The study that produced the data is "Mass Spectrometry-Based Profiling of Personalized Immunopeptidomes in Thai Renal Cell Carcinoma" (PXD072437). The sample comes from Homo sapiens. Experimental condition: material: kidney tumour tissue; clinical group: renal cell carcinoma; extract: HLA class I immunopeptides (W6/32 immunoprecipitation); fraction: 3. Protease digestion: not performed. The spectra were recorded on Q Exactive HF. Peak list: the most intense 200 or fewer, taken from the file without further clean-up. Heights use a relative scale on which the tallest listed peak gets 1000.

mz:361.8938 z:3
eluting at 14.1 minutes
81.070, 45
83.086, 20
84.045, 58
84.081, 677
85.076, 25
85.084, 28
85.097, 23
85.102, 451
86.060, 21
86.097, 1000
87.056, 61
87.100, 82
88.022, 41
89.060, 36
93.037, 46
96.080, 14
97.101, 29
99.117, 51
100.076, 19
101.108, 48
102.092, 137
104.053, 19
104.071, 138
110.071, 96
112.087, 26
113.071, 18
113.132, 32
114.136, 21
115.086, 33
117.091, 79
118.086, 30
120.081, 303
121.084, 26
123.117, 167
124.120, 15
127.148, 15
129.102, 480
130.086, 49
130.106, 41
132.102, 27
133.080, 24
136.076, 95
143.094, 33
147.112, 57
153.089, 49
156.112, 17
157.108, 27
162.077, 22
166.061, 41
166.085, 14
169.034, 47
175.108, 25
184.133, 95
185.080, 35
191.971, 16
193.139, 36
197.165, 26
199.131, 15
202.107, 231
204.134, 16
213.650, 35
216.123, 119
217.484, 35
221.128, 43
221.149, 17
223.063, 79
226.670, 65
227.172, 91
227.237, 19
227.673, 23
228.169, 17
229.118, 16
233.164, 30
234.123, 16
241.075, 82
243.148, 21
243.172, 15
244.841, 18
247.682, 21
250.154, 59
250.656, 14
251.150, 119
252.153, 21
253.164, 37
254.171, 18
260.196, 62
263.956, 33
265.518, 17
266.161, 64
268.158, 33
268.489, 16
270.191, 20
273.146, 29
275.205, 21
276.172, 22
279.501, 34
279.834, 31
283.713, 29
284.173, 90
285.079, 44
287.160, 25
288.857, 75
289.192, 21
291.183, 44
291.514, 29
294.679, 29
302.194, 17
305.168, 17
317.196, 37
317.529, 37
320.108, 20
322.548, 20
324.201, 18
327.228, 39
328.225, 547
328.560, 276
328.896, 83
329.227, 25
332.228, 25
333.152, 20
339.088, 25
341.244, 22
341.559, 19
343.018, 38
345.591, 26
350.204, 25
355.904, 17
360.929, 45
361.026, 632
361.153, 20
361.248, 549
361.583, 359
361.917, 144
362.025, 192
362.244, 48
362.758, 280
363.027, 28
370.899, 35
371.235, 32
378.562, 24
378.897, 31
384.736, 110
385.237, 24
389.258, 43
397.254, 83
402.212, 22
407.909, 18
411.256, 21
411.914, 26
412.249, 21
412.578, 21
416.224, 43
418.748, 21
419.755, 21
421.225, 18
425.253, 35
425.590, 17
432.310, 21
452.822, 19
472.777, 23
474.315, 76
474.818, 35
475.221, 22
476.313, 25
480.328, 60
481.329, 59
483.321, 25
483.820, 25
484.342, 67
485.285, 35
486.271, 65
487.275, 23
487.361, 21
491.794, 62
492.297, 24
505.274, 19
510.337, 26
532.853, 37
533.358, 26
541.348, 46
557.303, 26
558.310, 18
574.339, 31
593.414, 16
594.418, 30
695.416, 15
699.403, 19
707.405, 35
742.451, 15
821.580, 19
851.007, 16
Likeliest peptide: KLFNAIIHK (95%)
PTMs: none
Chemical formula: C52H86N14O11
Calculated monoisotopic mass: 1082.6600 Da
Mass error: -0.4 ppm
Intensity explained: 28%
Bond coverage: 5 of 8
Order not shown by the fragments: K1-F3, N4-A5
Matched peaks: 147.112 y1, 284.173 y2, 397.254 y3, 199.131 y3^2, 510.337 y4, 695.416 y6, 389.258 b3, 574.339 b5, 129.102 y1-H2O, 130.086 y1-NH3, 266.161 y2-H2O, 485.285 b4-H2O, 486.271 b4-NH3, 243.148 b4-H2O^2, 557.303 b5-NH3, 101.108 a1, 84.081 immonium K-NH3, 86.097 immonium L/I, 87.056 immonium N, 110.071 immonium H, 120.081 immonium F, 85.084 immonium K-NH3 isotope, 87.100 immonium L/I isotope, 121.084 immonium F isotope, 130.106 y1-H2O isotope, 487.275 b4-NH3 isotope, 558.310 b5-NH3 isotope